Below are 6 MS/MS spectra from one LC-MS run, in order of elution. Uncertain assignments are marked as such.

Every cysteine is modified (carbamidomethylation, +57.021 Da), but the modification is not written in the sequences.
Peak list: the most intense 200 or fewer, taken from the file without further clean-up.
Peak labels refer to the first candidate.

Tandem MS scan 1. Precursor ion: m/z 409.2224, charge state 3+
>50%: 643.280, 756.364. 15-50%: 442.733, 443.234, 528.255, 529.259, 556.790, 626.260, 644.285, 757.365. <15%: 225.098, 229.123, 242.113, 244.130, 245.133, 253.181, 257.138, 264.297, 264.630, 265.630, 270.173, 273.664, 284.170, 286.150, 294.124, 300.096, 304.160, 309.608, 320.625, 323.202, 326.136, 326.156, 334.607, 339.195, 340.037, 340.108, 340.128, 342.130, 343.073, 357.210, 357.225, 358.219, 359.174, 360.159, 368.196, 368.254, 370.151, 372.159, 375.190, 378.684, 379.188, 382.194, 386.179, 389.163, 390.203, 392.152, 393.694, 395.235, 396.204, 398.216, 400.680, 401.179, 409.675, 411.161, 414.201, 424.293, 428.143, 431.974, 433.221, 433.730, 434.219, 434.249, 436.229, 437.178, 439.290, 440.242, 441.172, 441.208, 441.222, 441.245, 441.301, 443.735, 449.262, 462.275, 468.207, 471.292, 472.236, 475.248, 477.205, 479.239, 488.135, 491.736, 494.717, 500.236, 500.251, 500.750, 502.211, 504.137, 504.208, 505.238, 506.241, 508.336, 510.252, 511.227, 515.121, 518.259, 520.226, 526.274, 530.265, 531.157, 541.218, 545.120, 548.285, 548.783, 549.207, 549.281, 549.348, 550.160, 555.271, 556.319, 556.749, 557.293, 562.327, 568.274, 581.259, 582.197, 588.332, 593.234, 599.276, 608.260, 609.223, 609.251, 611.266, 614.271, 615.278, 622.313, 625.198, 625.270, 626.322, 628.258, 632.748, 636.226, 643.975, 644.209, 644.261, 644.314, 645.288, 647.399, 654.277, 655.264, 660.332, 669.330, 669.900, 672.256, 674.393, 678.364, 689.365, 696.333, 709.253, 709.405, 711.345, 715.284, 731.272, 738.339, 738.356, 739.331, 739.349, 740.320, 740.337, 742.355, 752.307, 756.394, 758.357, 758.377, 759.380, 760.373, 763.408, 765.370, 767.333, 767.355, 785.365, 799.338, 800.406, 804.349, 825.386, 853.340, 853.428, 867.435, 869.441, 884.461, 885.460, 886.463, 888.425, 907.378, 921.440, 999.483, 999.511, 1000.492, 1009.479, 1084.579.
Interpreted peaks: y2 +ER at 304.16; y3 +H at 441.22; y4 +S at 528.26; y4++ at 264.63; y5 +D at 643.28; y6 +L at 756.36; y6++ at 378.68; y7 +K at 884.46; y7++ at 442.73; y8 +D at 999.48; y8++ at 500.25; y9++ +L at 556.79; b9++ at 526.27; y2-H2O at 286.15; y4-NH3 at 511.23; y5-H2O at 625.27; y5-NH3 at 626.26; y6-H2O at 738.36; y6-NH3 at 739.33; y7-NH3 at 867.44; y7-H2O++ at 433.73; y7-NH3++ at 434.22; y8-NH3++ at 491.74; int SH at 225.10; int DK at 244.13; int DSH at 340.13; y6++ isotope at 379.19; y8++ isotope at 500.75; y4 isotope at 529.26; y4 2nd isotope at 530.27; y9++ isotope at 557.29; y6-NH3 isotope at 740.34; y6 isotope at 757.37; y7 isotope at 885.46; y7 2nd isotope at 886.46; y8 isotope at 1000.49
Ranked matches:
- ILDKLDSHER (prob. 99%)
Chemical formula: C52H88N16O18 | Backbone bonds with an ion: 9 of 9 | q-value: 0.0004

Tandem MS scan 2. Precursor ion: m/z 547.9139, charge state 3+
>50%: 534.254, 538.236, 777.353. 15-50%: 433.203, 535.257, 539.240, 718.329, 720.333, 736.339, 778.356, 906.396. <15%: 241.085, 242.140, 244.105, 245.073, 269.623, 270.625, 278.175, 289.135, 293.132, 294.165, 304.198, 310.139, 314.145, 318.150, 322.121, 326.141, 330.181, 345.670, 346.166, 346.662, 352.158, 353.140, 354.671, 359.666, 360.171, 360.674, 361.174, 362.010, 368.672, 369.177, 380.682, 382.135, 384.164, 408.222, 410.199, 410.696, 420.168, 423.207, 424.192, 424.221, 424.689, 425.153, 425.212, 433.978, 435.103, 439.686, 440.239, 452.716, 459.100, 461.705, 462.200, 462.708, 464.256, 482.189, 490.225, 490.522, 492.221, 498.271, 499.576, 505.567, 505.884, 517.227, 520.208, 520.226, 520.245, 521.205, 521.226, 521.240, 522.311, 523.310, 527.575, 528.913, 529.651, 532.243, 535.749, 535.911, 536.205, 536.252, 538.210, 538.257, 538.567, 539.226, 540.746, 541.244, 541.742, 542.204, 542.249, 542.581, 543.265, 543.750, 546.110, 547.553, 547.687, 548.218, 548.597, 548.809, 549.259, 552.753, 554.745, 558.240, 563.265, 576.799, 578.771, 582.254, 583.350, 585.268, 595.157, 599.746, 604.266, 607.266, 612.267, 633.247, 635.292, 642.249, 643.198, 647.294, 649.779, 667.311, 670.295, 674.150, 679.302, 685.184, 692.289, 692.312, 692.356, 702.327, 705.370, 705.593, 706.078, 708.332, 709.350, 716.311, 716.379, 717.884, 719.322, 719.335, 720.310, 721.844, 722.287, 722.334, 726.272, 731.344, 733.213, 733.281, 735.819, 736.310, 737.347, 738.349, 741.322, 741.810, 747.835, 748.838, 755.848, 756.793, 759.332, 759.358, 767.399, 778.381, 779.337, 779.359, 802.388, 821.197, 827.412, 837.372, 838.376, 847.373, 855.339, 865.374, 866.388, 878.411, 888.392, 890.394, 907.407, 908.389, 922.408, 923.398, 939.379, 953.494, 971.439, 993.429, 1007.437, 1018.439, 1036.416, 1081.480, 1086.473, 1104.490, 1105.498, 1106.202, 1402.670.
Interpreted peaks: y3 +EER at 433.20; y4 +T at 534.25; y5 +W at 720.33; y6 +G at 777.35; y7 +E at 906.40; y8 +T at 1007.44; y9 +P at 1104.49; y9++ at 552.75; b2 +RH at 294.17; b3 +E at 423.21; b4 +D at 538.24; b4++ at 269.62; b5 +P at 635.29; b5++ at 318.15; b6 +T at 736.34; b6++ at 368.67; b7 +E at 865.37; b8 +G at 922.41; b8++ at 461.71; b9++ +W at 554.75; y4-NH3 at 517.23; y5-H2O at 702.33; y5-NH3++ at 352.16; y6-H2O at 759.33; y7-H2O at 888.39; y9-H2O at 1086.47; y9-H2O++ at 543.75; b4-H2O at 520.23; b4-NH3 at 521.21; b6-H2O at 718.33; b6-NH3 at 719.32; b6-H2O++ at 359.67; b7-H2O at 847.37; b7-H2O++ at 424.19; precursor-NH3+++ at 542.25; int HED at 382.14; b6-H2O++ isotope at 360.17; b6-H2O++ 2nd isotope at 360.67; b6-H2O++ 3rd isotope at 361.17; b6++ isotope at 369.18; y4 isotope at 535.26; precursor-NH3+++ isotope at 542.58; b6-H2O isotope at 719.34; b6 isotope at 737.35; b6 2nd isotope at 738.35; y6 isotope at 778.36; y6 2nd isotope at 779.36; y7 isotope at 907.41; y9 isotope at 1105.50
Ranked matches:
- RHEDPTEGWTEER (prob. 99%)
Chemical formula: C68H100N22O26 | Backbone bonds with an ion: 9 of 12 | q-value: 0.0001

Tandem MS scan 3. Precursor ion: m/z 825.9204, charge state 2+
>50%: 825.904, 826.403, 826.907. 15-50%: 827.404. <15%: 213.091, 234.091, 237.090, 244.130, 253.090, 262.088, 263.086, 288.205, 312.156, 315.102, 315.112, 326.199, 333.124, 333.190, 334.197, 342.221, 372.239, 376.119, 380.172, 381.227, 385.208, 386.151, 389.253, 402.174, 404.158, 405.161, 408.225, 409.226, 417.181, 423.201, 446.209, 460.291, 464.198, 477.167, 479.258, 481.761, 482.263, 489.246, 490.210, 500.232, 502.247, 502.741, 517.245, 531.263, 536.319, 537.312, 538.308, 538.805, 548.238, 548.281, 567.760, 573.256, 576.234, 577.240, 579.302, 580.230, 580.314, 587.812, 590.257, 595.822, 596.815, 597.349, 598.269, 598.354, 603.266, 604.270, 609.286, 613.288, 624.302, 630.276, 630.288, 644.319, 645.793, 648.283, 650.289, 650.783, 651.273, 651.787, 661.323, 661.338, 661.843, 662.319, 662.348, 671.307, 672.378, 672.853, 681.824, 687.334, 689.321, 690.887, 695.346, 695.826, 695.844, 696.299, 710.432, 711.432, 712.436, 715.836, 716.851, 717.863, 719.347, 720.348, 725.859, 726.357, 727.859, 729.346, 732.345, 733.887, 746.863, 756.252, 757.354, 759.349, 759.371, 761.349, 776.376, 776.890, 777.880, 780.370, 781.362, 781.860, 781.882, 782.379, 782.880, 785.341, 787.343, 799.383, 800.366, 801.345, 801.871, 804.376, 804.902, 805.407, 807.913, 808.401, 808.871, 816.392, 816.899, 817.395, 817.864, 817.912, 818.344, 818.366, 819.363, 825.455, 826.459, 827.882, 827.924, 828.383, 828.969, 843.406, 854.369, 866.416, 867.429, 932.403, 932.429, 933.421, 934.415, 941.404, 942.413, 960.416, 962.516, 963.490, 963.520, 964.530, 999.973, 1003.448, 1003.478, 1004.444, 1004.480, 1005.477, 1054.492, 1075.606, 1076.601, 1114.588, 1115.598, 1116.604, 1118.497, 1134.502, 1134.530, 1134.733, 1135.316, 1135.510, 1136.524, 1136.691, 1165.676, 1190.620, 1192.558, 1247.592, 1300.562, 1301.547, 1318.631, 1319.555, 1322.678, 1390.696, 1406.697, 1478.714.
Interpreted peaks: y2 +IR at 288.21; y3 +T at 389.25; y4 +A at 460.29; y5 +H at 597.35; y6 +L at 710.43; y8 +HD at 962.52; y8++ at 481.76; y9 +I at 1075.61; y9++ at 538.31; y10 +D at 1190.62; y10++ at 595.82; y11++ +M at 661.34; y12++ +E at 725.86; y13++ +T at 776.38; b5 at 576.23; b6 +I at 689.32; b8 +HD at 941.40; b9 +L at 1054.49; y5-NH3 at 580.31; y12-H2O++ at 716.85; b3-H2O at 312.16; b6-H2O at 671.31; a5 at 548.24; a6 at 661.32; precursor-H2O++ at 816.90; int EMD at 376.12; int TEMD at 477.17; int IHDL at 479.26; y9++ isotope at 538.81; b5 isotope at 577.24; y5 isotope at 598.35; y11++ isotope at 661.84; y11++ 2nd isotope at 662.35; y6 isotope at 711.43; y6 2nd isotope at 712.44; y12++ isotope at 726.36; precursor-H2O++ isotope at 817.40; b8 isotope at 942.41; y8 isotope at 963.52; y8 2nd isotope at 964.53
Ranked matches:
- VTEMDIHDLHATIR (prob. 99%)
Chemical formula: C70H115N21O23S | Backbone bonds with an ion: 11 of 13 | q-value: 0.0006
Likely co-fragmented peptide: CTAAIMHFGNSQWK/2 at m/z 825.88, with b2 at 262.09; b3 at 333.12; y2 at 333.19; b4 at 404.16; b5 at 517.25; y4 at 548.28; b6 at 648.28; y6 at 719.35; b7 at 785.34; y7 at 866.42; y8 at 1003.48; y10 at 1247.59; y11 at 1318.63

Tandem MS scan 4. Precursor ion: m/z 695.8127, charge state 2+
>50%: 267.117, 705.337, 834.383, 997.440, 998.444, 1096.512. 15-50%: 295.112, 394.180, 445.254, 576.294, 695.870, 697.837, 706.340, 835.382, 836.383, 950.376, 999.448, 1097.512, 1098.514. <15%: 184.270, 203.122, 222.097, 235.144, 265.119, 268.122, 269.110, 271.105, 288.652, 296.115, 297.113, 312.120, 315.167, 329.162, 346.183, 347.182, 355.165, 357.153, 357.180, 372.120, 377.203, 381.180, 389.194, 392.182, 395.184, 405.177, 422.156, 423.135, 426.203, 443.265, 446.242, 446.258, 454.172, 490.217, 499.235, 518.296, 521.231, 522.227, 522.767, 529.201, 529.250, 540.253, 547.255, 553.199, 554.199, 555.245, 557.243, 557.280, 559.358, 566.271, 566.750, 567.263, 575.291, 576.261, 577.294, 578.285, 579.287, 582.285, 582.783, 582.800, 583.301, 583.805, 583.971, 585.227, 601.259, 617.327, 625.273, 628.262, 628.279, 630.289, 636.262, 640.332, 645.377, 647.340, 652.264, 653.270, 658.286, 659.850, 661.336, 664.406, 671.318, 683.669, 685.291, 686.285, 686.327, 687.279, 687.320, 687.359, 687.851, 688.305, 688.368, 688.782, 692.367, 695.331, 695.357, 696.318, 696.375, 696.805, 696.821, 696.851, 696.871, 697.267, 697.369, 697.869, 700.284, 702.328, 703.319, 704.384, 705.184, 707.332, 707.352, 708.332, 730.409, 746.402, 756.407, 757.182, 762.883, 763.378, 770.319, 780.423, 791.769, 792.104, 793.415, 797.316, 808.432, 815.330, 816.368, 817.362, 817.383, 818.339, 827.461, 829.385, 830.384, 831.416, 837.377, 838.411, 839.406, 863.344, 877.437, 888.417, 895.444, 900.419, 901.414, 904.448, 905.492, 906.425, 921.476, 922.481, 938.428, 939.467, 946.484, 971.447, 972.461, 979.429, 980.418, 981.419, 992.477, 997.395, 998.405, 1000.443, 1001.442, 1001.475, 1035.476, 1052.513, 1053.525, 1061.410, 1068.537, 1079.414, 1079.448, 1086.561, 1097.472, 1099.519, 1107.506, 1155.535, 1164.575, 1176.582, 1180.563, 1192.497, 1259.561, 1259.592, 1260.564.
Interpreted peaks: y3 +NGR at 346.18; y4 +V at 445.25; y5 +M at 576.29; y5++ at 288.65; y6 +E at 705.34; y7 +E at 834.38; y8 +Y at 997.44; y9 +V at 1096.51; y10 +Y at 1259.56; y10++ at 630.29; b2 +MY at 295.11; b3 +V at 394.18; b4 +Y at 557.24; b5 +E at 686.29; b6 +E at 815.33; y3-NH3 at 329.16; y6-H2O at 687.32; y6-NH3 at 688.31; y7-H2O at 816.37; y8-H2O at 979.43; y8-NH3 at 980.42; y8-H2O++ at 490.22; y9-NH3++ at 540.25; b6-H2O at 797.32; a2 at 267.12; a4 at 529.25; int VYE at 392.18; int YEE at 422.16; int YVY at 426.20; int YEEM at 553.20; int YVYE at 555.25; a2 isotope at 268.12; b2 isotope at 296.12; b3 isotope at 395.18; y4 isotope at 446.26; int YEEM isotope at 554.20; y5 isotope at 577.29; y6 isotope at 706.34; y7 isotope at 835.38; y7 2nd isotope at 836.38; y8-NH3 isotope at 981.42; y8 isotope at 998.44; y8 2nd isotope at 999.45; y8 3rd isotope at 1000.44; y9 isotope at 1097.51; y9 2nd isotope at 1098.51; y9 3rd isotope at 1099.52; y10 isotope at 1260.56
Ranked matches:
- MYVYEEMVNGR (prob. 99%)
Chemical formula: C60H91N15O19S2 | Backbone bonds with an ion: 8 of 10 | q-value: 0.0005

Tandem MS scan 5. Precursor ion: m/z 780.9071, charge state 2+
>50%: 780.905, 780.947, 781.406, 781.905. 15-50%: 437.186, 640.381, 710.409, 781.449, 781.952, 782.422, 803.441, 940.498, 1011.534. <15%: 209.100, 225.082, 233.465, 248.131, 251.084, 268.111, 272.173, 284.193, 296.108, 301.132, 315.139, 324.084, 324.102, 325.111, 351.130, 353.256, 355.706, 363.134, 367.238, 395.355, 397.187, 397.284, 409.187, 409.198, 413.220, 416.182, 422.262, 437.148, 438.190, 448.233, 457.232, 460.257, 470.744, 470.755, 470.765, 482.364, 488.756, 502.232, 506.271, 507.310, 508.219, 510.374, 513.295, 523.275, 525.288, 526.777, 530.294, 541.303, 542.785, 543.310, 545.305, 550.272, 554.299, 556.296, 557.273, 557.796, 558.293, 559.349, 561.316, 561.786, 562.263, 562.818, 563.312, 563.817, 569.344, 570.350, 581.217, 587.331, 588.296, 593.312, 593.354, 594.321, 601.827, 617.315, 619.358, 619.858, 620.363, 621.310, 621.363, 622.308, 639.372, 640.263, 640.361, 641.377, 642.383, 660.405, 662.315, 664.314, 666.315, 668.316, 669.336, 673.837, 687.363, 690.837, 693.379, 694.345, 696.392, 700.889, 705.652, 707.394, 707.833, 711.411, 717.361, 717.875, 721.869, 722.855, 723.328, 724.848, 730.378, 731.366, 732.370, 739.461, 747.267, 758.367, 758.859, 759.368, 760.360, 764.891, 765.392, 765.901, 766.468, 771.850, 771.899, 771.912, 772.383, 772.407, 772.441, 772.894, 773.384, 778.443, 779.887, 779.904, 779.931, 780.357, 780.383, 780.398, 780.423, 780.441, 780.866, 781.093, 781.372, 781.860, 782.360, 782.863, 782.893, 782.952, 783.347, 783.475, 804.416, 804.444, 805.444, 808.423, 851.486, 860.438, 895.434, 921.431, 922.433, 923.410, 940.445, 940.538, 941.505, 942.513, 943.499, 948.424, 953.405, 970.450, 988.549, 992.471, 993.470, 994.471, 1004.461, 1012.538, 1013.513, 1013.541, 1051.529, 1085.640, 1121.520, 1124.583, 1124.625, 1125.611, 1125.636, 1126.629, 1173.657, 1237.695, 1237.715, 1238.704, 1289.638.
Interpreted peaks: y2 +PR at 272.17; y5 +FAM at 621.31; y6 +H at 758.37; y7 +Y at 921.43; b6 at 640.36; b7 +Y at 803.44; b8 +H at 940.50; b8++ at 470.74; b11 +FAM at 1289.64; precursor-H2O++ at 771.90; precursor-NH3++ at 772.38; y5 isotope at 622.31; y6 isotope at 759.37; b7 isotope at 804.44; b7 2nd isotope at 805.44; y7 isotope at 922.43; b8 isotope at 941.51; b8 2nd isotope at 942.51
Ranked matches:
- ELVNALYHFAMPR (prob. 55%)

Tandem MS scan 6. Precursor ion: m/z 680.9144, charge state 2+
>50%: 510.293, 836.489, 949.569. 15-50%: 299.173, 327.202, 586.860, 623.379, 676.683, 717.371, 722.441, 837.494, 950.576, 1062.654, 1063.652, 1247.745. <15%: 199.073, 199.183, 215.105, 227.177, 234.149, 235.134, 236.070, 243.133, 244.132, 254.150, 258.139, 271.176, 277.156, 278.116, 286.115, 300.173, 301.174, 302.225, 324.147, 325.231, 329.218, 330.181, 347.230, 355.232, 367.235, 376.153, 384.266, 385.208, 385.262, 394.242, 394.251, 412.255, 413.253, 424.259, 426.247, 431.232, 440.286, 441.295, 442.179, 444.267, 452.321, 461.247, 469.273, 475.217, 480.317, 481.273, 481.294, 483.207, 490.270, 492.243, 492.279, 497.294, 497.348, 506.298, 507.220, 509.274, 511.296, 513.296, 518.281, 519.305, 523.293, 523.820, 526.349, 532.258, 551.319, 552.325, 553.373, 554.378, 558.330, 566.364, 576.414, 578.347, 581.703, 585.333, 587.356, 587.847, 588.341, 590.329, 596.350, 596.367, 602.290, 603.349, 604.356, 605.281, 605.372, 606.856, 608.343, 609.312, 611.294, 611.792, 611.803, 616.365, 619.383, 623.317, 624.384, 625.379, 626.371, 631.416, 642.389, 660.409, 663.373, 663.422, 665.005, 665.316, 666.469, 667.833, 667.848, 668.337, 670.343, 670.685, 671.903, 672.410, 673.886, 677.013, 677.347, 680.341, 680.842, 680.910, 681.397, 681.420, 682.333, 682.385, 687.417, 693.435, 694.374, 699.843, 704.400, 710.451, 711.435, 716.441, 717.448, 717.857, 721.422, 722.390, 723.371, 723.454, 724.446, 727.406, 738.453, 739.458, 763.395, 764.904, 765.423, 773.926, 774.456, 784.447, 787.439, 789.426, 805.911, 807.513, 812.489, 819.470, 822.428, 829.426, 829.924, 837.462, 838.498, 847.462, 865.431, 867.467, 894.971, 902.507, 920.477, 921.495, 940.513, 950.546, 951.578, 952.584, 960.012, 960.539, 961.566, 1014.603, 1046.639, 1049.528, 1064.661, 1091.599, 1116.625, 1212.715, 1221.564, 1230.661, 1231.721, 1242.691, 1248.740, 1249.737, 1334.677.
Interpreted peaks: y2 +SK at 234.15; y3 +L at 347.23; y4 +Y at 510.29; y5 +L at 623.38; y6 +V at 722.44; y7 +N at 836.49; y8 +L at 949.57; y9 +L at 1062.65; y11 +GQ at 1247.75; b3 +IGQ at 299.17; b4 +L at 412.26; b7 +LNV at 738.45; b9 +LY at 1014.60; y3-H2O at 329.22; y4-H2O at 492.28; y5-H2O at 605.37; y7-NH3 at 819.47; y10-H2O++ at 586.86; b4-H2O at 394.24; b7-NH3 at 721.42; a3 at 271.18; precursor-H2O++ at 671.90; precursor-NH3++ at 672.41; precursor++ at 680.91; int LL at 227.18; int LY at 277.16; int LNV at 327.20; int QLL at 355.23; int LLNV at 440.29; int NVLY at 490.27; b3 isotope at 300.17; b3 2nd isotope at 301.17; y4 isotope at 511.30; y10-H2O++ isotope at 587.36; y5 isotope at 624.38; y7 isotope at 837.49; y7 2nd isotope at 838.50; y8 isotope at 950.58; y8 2nd isotope at 951.58; y8 3rd isotope at 952.58; y9 isotope at 1063.65; y9 2nd isotope at 1064.66; y11 isotope at 1248.74; y11 2nd isotope at 1249.74
Ranked matches:
- IGQLLNVLYLSK (prob. 99%)
Chemical formula: C64H109N15O17 | Backbone bonds with an ion: 9 of 11 | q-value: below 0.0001

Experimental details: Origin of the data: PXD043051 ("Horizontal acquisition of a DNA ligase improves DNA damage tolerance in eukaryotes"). organism=Adineta vaga. Experimental condition: material: whole animal soluble protein extract. Digest: trypsin. Instrument of acquisition: timsTOF Pro.